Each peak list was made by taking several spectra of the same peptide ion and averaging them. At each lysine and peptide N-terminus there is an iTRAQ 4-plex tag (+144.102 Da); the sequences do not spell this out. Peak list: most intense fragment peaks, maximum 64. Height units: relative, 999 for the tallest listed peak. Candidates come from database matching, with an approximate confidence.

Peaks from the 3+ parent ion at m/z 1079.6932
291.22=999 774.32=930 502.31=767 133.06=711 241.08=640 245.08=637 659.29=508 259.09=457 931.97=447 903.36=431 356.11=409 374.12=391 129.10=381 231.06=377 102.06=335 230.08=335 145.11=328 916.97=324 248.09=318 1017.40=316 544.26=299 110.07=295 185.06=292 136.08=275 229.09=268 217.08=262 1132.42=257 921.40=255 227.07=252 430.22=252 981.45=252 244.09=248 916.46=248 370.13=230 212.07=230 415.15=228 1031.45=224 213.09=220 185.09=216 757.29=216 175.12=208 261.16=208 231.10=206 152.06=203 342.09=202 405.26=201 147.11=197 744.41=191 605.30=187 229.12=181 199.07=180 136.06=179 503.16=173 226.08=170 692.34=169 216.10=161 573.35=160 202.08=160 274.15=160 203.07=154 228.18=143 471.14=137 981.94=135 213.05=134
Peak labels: 133.06 -> y1+ +N, 248.09 -> y2+ +D, 430.22 -> b3+ +GNN, 544.26 -> b4+ +N, 659.29 -> b5+ +D, 774.32 -> b6+ +D, 903.36 -> b7+ +E, 1017.40 -> b8+ +N, 1132.42 -> b9+ +D, 230.08 -> y2-H2O+, 231.06 -> y2-NH3+, 757.29 -> b6-NH3+, 356.11 -> DEE-H2O internal, 374.12 -> DEE internal, 503.16 -> DEEE internal, 102.06 -> immonium E, 145.11 -> intact tag
Putative peptide: GNNNDDENDNDDS[+79.9663]NDEEELDEEEDDN
Probability: 90%
Mods: phosphorylation on S13; Elemental formula: C114[13C]3H170N34[15N]O71P; Intensity explained: 34%; Backbone bonds with an ion: 9 of 25; Residues the ladder does not order: G1-N3, N10-D24

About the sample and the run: Sample: Plasmodium falciparum. Peptides were fragmented with HCD.